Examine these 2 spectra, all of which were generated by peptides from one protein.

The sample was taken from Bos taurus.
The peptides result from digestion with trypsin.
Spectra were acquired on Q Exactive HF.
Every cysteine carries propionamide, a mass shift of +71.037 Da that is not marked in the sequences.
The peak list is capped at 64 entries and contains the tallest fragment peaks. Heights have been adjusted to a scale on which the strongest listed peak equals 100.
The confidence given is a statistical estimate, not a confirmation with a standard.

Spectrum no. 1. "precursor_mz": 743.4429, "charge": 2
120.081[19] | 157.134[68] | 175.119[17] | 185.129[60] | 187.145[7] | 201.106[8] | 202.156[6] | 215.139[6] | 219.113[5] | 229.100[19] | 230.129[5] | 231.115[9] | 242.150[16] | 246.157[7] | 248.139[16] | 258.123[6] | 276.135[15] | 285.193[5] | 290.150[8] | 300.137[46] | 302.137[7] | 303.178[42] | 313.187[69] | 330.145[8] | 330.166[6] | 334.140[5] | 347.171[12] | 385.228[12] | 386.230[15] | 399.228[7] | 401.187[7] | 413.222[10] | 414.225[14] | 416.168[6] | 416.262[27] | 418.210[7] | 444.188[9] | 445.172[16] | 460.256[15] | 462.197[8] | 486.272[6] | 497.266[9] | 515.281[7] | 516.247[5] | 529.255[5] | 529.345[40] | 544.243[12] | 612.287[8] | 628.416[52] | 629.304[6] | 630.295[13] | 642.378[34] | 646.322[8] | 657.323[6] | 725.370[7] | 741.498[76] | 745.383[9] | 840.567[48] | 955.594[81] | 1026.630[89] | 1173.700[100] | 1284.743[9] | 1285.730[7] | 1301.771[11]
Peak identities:
* 175.119 = y1 +R
* 246.157 = y2 +A
* 303.178 = y3 +G
* 416.262 = y4 +L
* 529.345 = y5 +L
* 628.416 = y6 +V
* 741.498 = y7 +I
* 840.567 = y8 +V
* 955.594 = y9 +D
* 1026.630 = y10 +A
* 1173.700 = y11 +F
* 185.129 = b2 +AL
* 313.187 = b3 +Q
* 460.256 = b4 +F
* 646.322 = b6 +AD
* 745.383 = b7 +V
* 1284.743 = y12-NH3
* 642.378 = y12-H2O(2+)
* 157.134 = a2
* 285.193 = a3
* 219.113 = internal FA
* 242.150 = internal LQ
* 248.139 = internal QF-CO
* 276.135 = internal QF
* 334.140 = internal FAD
* 347.171 = internal QFA
* 462.197 = internal QFAD
* 120.081 = Imm-F
Best hit: ALQFADVIVLLGAR (prob. 0.99)

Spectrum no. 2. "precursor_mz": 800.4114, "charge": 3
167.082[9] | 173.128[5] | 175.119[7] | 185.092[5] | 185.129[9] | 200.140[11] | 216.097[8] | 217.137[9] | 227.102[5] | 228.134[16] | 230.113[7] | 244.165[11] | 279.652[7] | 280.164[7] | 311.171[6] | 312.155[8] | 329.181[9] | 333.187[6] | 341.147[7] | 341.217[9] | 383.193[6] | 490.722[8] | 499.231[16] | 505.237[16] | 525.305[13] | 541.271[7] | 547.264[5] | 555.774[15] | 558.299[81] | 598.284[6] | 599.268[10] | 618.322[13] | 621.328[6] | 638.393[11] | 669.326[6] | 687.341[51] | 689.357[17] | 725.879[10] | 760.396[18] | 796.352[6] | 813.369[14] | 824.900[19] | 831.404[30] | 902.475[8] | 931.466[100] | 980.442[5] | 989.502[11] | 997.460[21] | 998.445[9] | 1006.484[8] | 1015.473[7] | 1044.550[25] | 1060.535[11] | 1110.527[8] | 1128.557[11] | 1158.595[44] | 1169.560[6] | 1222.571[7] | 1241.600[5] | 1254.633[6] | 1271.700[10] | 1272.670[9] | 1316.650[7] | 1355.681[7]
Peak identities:
* 175.119 = y1 +R
* 333.187 = y3 +GT
* 558.299 = y5 +PQ
* 279.652 = y5(2+)
* 687.341 = y6 +E
* 931.466 = y8 +MI
* 1044.550 = y9 +I
* 1158.595 = y10 +N
* 216.097 = b2 +QS
* 329.181 = b3 +L
* 1015.473 = b10
* 1128.557 = b11 +L
* 1355.681 = b13 +IN
* 541.271 = y5-NH3
* 669.326 = y6-H2O
* 311.171 = b3-H2O
* 312.155 = b3-NH3
* 383.193 = b4-NH3
* 598.284 = b6-H2O
* 599.268 = b6-NH3
* 813.369 = b8-H2O
* 997.460 = b10-H2O
* 998.445 = b10-NH3
* 167.082 = internal PS-H2O
* 185.092 = internal PS
* 185.129 = internal LA
* 200.140 = internal IN-CO
* 227.102 = internal EP
* 228.134 = internal IN
* 341.217 = internal LIN
* 525.305 = internal PSLIN
Best hit: QSLADTTNPSLINIMIEPQGTR (prob. 0.99)
Likely co-fragmented peptide: KNFESLSEAFSVASAAAALSENR, charge 3, m/z 800.40; its peaks: y4 505.237, y5 618.322, y6 689.357, y7 760.396, y9 902.475, y10 989.502, b9 1006.484, y11 1060.535

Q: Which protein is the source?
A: 2-hydroxyacyl-CoA lyase 1 (HACL1, F1MVP8).

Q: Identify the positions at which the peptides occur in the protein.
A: ALQFADVIVLLGAR (272-285), QSLADTTNPSLINIMIEPQGTR (547-568).

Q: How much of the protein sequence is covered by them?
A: 6% of the protein: 36 of 581 residues.